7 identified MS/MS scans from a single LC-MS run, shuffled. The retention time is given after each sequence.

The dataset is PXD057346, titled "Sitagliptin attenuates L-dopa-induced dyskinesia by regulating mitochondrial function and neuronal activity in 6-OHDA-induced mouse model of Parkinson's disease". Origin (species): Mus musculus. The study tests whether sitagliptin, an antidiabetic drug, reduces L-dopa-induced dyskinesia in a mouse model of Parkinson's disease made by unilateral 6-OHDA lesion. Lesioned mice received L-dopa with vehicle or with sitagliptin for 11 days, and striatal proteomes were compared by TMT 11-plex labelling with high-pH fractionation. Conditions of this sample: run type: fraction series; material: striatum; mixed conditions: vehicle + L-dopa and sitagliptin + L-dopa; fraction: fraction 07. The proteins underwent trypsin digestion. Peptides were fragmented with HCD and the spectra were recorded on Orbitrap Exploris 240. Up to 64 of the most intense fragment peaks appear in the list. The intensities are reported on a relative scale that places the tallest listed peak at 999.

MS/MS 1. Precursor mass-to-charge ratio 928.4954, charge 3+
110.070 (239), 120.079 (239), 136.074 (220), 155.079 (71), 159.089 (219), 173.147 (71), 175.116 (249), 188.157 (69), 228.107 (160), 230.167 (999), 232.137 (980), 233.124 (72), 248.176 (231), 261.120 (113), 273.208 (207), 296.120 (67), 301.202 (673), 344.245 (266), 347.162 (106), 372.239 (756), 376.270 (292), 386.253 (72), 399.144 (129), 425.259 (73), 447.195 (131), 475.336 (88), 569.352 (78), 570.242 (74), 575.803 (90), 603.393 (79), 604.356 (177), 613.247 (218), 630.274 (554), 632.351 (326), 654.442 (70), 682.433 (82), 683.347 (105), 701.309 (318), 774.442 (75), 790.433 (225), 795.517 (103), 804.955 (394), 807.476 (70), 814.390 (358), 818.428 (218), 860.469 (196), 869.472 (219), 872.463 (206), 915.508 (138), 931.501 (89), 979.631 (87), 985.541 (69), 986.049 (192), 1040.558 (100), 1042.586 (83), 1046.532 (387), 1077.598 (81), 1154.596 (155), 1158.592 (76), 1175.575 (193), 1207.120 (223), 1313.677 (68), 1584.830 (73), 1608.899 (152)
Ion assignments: y1 at 175.116, y2 at 232.137, y3 at 347.162, y6 at 630.274, y7 at 701.309, y8 at 814.390, y10 at 1040.558, y11 at 1154.596, y13 at 1608.899, y13++ at 804.955, y14++ at 869.472, b1 at 301.202, b2 at 372.239, b4 at 632.351, b5 at 818.428, b6 at 931.501, b7 at 1046.532, b8 at 1175.575, b11++ at 872.463, b13++ at 985.541, b15++ at 1077.598, y6-NH3 at 613.247, y14-H2O++ at 860.469, a1 at 273.208, a2 at 344.245, a4 at 604.356, a5 at 790.433, int(PG) at 155.079, int(PY-CO) at 233.124, int(PY) at 261.120, int(PGED) at 399.144, int(PYW) at 447.195, int(PK(+229.16)N) at 569.352, int(PK(+229.16)NL) at 682.433, int(PK(+229.16)NLI) at 795.517, Y immonium at 136.074, W immonium at 159.089, whole tag at 230.167
Plausible peptides:
1. (+229.16)-AAPYWLDEPK(+229.16)NLILAPGEDGR, probability 99%
RT (min): 93.2

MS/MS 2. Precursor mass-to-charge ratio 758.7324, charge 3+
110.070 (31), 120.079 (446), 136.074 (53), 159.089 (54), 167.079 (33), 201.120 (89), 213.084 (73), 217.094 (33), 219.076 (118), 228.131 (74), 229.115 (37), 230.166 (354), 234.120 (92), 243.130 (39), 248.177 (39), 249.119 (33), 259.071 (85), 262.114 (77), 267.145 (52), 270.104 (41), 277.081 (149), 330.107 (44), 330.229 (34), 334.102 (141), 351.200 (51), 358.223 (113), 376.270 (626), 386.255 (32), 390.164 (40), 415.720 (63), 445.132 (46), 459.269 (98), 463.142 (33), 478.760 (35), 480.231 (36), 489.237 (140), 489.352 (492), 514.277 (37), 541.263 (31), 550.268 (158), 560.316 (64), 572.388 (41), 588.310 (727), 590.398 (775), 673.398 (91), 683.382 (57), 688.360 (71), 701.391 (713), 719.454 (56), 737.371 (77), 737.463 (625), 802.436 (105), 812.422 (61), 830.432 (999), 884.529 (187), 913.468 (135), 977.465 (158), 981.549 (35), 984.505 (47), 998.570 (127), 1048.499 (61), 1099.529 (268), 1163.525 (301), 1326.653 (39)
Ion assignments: y1 at 376.270, y2 at 489.352, y3 at 590.398, y4 at 737.463, y5 at 884.529, y6 at 998.570, b1 at 358.223, b2 at 459.269, b3 at 588.310, b4 at 701.391, b5 at 830.432, b6 at 977.465, b7 at 1048.499, b8 at 1163.525, y3-H2O at 572.388, y4-H2O at 719.454, y6-NH3 at 981.549, b4-H2O at 683.382, b5-H2O at 812.422, b6-CH4SO at 913.468, b7-CH4SO at 984.505, b8-CH4SO at 1099.529, b10-CH4SO at 1326.653, a1 at 330.229, a3 at 560.316, a4 at 673.398, a5 at 802.436, int(DL-CO) at 201.120, int(M(+15.99)A) at 219.076, int(LN) at 228.131, int(DL) at 229.115, int(NF-CO) at 234.120, int(EL) at 243.130, int(FT) at 249.119, int(EM(+15.99)-H2O) at 259.071, int(NF) at 262.114, int(EM(+15.99)) at 277.081, int(M(+15.99)AD) at 334.102, int(LEM(+15.99)) at 390.164, int(EM(+15.99)AD) at 463.142, F immonium at 120.079, whole tag at 230.166
Plausible peptides:
1. (+229.16)-QTELEM(+15.99)ADLNFFTLK(+229.16), probability 99%
RT (min): 102.5

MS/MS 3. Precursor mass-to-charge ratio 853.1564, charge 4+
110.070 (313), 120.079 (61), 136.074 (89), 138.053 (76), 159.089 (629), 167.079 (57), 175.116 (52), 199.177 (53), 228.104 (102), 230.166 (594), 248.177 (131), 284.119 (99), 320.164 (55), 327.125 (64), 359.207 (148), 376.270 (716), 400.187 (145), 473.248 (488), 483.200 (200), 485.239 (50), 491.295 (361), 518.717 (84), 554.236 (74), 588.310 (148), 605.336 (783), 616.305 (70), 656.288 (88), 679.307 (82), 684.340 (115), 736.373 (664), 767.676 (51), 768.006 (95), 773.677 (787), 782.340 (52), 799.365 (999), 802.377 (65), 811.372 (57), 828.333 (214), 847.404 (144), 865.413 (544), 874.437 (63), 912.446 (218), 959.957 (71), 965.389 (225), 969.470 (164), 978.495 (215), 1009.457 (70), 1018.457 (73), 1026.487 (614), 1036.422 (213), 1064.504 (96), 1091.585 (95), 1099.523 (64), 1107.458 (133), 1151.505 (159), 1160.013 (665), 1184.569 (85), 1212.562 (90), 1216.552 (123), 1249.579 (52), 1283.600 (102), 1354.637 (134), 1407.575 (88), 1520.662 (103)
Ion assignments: y1 at 376.270, y2 at 491.295, y3 at 605.336, y4 at 736.373, y5 at 865.413, y6 at 978.495, y7 at 1091.585, y15++ at 959.957, y18++ at 1099.523, y21++ at 1249.579, b1 at 359.207, b2 at 473.248, b4 at 684.340, b5 at 799.365, b6 at 912.446, b7 at 969.470, b8 at 1026.487, b9 at 1212.562, b10 at 1283.600, b11 at 1354.637, b17++ at 1018.457, b17+++ at 679.307, b20++ at 1160.013, b20+++ at 773.677, b21++ at 1216.552, b21+++ at 811.372, y3-NH3 at 588.310, y5-H2O at 847.404, b5-NH3 at 782.340, b17-H2O++ at 1009.457, b20-NH3++ at 1151.505, a9 at 1184.569, int(PAD) at 284.119, int(PND) at 327.125, H immonium at 110.070, W immonium at 159.089, whole tag at 230.166
Plausible peptides:
1. (+229.16)-ENPNDLGGWAAHGDRESPADLLEMNDK(+229.16), probability 99%
RT (min): 75.7

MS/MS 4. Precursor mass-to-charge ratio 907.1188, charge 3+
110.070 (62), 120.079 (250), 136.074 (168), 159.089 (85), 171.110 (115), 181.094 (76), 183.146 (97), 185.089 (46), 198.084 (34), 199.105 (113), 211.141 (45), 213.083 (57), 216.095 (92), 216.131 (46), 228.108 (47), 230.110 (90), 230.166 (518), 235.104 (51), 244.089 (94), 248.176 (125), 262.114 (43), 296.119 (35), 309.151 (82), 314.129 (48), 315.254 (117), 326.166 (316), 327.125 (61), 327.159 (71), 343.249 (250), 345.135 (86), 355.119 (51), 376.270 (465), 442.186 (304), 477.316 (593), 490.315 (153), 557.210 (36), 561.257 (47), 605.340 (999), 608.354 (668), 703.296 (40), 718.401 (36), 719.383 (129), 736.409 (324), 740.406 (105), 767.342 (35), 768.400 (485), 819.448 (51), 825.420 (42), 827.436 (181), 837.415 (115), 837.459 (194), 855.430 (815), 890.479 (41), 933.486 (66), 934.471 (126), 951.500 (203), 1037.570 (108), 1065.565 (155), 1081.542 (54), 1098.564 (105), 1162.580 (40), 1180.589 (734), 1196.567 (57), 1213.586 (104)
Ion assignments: y1 at 376.270, y2 at 477.316, y3 at 608.354, y4 at 736.409, y5 at 837.459, y6 at 951.500, y7 at 1098.564, y8 at 1213.586, b1 at 343.249, b2 at 490.315, b3 at 605.340, b4 at 768.400, b5 at 855.430, b7 at 1065.565, b8 at 1180.589, y4-H2O at 718.401, y4-NH3 at 719.383, y5-H2O at 819.448, y6-H2O at 933.486, y7-NH3 at 1081.542, y8-NH3 at 1196.567, b5-H2O at 837.415, b6-H2O at 934.471, b8-H2O at 1162.580, a1 at 315.254, a4 at 740.406, a5 at 827.436, a7 at 1037.570, int(PT-CO) at 171.110, int(PT-H2O) at 181.094, int(PL-CO) at 183.146, int(SP) at 185.089, int(NT-H2O) at 198.084, int(PT) at 199.105, int(PL) at 211.141, int(DP) at 213.083, int(NT) at 216.095, int(TQ) at 230.110, int(QD) at 244.089, int(FN) at 262.114, int(DPT-H2O) at 296.119, int(PTQ-H2O) at 309.151, int(DPT) at 314.129, int(PLD) at 326.166, int(TQD-H2O) at 327.125, int(PTQ) at 327.159, int(TQD) at 345.135, int(DPTQ) at 442.186, int(PTQDFN) at 703.296, F immonium at 120.079, Y immonium at 136.074, whole tag at 230.166
Plausible peptides:
1. (+229.16)-IFDYSPLDPTQDFNTQMTK(+229.16), probability 99%
RT (min): 107.3

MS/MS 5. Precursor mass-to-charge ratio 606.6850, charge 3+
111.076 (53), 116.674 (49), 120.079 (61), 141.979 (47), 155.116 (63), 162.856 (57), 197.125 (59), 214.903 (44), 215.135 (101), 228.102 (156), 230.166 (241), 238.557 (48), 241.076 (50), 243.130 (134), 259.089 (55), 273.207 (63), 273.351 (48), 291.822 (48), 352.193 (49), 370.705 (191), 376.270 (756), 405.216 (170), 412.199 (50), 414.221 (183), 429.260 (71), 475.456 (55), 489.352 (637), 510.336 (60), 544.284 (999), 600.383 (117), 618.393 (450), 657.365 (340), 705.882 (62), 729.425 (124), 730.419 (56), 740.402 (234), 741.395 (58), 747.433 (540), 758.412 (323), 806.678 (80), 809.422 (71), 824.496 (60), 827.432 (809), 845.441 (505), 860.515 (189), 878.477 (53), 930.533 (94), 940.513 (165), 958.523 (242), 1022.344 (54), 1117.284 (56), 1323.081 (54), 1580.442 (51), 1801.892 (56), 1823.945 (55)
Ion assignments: y1 at 376.270, y2 at 489.352, y3 at 618.393, y4 at 747.433, y5 at 860.515, b2 at 429.260, b3 at 544.284, b4 at 657.365, b5 at 758.412, b6 at 845.441, b7 at 958.523, y3-H2O at 600.383, y4-H2O at 729.425, b5-H2O at 740.402, b6-H2O at 827.432, b7-H2O at 940.513, a1 at 273.207, a5 at 730.419, a7 at 930.533, int(LT-H2O) at 197.125, int(LT) at 215.135, int(EE-H2O) at 241.076, int(LE) at 243.130, int(EE) at 259.089, whole tag at 230.166
Plausible peptides:
1. (+229.16)-AQDLTSLLEELK(+229.16), probability 99%
RT (min): 111.7

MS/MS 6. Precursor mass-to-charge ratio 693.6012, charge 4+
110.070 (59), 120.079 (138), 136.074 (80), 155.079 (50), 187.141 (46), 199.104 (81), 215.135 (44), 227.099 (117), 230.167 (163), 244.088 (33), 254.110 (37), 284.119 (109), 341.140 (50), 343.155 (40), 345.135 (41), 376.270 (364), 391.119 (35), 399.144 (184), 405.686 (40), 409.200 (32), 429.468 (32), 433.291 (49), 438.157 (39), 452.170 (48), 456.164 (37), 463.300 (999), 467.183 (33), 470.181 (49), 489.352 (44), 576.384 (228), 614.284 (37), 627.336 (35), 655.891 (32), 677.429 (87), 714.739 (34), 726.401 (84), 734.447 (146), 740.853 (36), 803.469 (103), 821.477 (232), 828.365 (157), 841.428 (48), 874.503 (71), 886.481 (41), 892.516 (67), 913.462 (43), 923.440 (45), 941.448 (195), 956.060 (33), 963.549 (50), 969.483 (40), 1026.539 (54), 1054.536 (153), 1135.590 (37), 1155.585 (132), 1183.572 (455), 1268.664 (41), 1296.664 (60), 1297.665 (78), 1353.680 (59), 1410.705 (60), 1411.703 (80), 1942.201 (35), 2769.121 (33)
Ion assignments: y1 at 376.270, y2 at 463.300, y3 at 576.384, y4 at 677.429, y5 at 734.447, y6 at 821.477, y7 at 892.516, y8 at 963.549, y10 at 1135.590, b4 at 343.155, b8 at 828.365, b9 at 941.448, b10 at 1054.536, b11 at 1183.572, b12 at 1296.664, b13 at 1353.680, b14 at 1410.705, y6-H2O at 803.469, y7-H2O at 874.503, b3-H2O at 254.110, b8-H2O++ at 405.686, b9-H2O at 923.440, a9 at 913.462, a10 at 1026.539, a11 at 1155.585, a12 at 1268.664, int(GP) at 155.079, int(TI-CO) at 187.141, int(PE-CO) at 199.104, int(TI) at 215.135, int(PE) at 227.099, int(GAD) at 244.088, int(GPE) at 284.119, int(GGPE) at 341.140, int(TGAD) at 345.135, int(PEGD) at 399.144, int(PEGDA) at 470.181, whole tag at 230.167, b12 iso1 at 1297.665, b14 iso1 at 1411.703
Plausible peptides:
1. (+42.01)-ATGADVRDILELGGPEGDAASGTISK(+229.16), probability 99%
RT (min): 98.8

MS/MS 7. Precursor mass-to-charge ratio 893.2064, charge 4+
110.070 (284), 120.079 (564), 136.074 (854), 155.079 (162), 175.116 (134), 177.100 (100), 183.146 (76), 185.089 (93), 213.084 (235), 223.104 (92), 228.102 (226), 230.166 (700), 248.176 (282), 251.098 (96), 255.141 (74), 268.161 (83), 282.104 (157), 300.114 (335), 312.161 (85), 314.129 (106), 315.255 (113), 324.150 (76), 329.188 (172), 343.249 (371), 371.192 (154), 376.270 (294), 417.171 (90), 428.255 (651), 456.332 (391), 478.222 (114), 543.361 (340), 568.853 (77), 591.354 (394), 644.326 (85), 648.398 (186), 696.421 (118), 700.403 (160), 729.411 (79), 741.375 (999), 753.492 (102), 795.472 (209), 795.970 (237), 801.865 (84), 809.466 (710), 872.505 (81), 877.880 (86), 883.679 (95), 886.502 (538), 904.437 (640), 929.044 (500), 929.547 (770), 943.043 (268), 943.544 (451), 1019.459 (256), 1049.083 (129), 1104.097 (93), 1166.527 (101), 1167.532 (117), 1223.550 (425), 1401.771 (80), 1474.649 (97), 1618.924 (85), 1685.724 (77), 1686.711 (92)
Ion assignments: y1 at 175.116, y3 at 329.188, y4 at 428.255, y6 at 644.326, y7 at 741.375, y7++ at 371.192, y8 at 904.437, y9 at 1019.459, y10 at 1166.527, y11 at 1223.550, y15 at 1685.724, b1 at 343.249, b2 at 456.332, b3 at 543.361, b5 at 753.492, b9++ at 591.354, b11++ at 696.421, b13++ at 809.466, b15++ at 886.502, b16++ at 943.043, b18++ at 1049.083, y2-NH3 at 255.141, y3-NH3 at 312.161, a1 at 315.255, int(PG) at 155.079, int(SP) at 185.089, int(PD) at 213.084, int(SY-CO) at 223.104, int(SY) at 251.098, int(PGL) at 268.161, int(PDS-H2O) at 282.104, int(PDS) at 300.114, int(PTD) at 314.129, int(PPE) at 324.150, int(PPEPG) at 478.222, F immonium at 120.079, Y immonium at 136.074, whole tag at 230.166, b16++ iso1 at 943.544, y10 iso1 at 1167.532
Plausible peptides:
1. (+229.16)-LLSPIASNRLPPEPGLPDSYGFDYPTDVGPR, probability 99%
RT (min): 101.3